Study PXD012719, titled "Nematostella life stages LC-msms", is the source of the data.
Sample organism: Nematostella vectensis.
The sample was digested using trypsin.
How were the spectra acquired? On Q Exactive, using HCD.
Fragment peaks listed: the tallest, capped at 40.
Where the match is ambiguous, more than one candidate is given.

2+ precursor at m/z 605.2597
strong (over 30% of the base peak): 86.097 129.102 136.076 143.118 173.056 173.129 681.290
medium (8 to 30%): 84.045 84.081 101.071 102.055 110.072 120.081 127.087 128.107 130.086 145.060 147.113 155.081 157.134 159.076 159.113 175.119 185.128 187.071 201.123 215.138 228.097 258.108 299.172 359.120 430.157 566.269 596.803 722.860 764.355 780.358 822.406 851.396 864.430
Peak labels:
175.119 y1 +R
566.269 y5
681.290 y6 +D
780.358 y7 +V
851.396 y8 +A
173.056 b1 +[Carbamyl]-E
359.120 b3 +GE
430.157 b4 +A
145.060 a1
258.108 internal GEA
84.045 E-H2O immonium
102.055 E immonium
136.076 Y immonium
Call: [Carbamyl]-EGEAVDYNGGR
Certainty: 0.85
Close rivals: something else (0.15)
Modified residues: carbamylation on the N-terminus
Chemical formula: C48H72N16O21
Calculated mass: 1208.5058 Da
Mass error: -0.8 ppm
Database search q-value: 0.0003